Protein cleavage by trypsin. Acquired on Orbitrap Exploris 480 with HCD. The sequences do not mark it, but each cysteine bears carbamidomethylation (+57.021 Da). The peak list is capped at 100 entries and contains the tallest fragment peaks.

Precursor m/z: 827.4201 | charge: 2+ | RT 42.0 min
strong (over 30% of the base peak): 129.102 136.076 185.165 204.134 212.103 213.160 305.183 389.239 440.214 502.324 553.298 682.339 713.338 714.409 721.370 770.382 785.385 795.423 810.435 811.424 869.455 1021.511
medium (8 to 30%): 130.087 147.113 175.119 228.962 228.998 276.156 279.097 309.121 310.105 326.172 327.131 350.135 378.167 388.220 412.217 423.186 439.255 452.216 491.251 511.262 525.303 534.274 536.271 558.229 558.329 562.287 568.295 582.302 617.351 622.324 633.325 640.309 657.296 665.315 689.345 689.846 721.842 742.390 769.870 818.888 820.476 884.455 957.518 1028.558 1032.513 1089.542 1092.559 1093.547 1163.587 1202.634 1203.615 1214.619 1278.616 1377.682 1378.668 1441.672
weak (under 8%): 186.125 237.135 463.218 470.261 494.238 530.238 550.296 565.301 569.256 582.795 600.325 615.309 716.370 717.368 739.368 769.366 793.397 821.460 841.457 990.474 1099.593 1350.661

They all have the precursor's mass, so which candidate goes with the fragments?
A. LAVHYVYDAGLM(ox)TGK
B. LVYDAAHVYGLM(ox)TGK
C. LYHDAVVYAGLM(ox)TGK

Best fit: B
Ion matches (b and y): 9 for A, 24 for B and 11 for C.

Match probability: 99%
What each peak is: y1-H2O 129.102, y1-NH3 130.087, immonium Y 136.076, y1 147.113, a2 185.165, y2-H2O 186.125, y2 204.134, b2 213.160, y3 305.183, YDA internal 350.135, VYD internal 378.167, y4-CH4SO 388.220, y4 452.216, b4 491.251, y9 2+ 511.262, b10-H2O 2+ 536.271, y11-CH4SO 2+ 550.296, y6-CH4SO 558.329, b5 562.287, y5 565.301, y11 2+ 582.302, b6-H2O 615.309, y6 622.324, b6 633.325, a7 742.390, b7 770.382, y7 785.385, precursor-CH4SO 2+ 795.423, a8 841.457, b8 869.455, y8 884.455, y9-CH4SO 957.518, y9 1021.511, y10-CH4SO 1028.558, b9 1032.513, b10 1089.542, y10 1092.559, y11-CH4SO 1099.593, y11 1163.587, b11 1202.634, y12-CH4SO 1214.619, y12 1278.616, y13-CH4SO 1377.682, y13 1441.672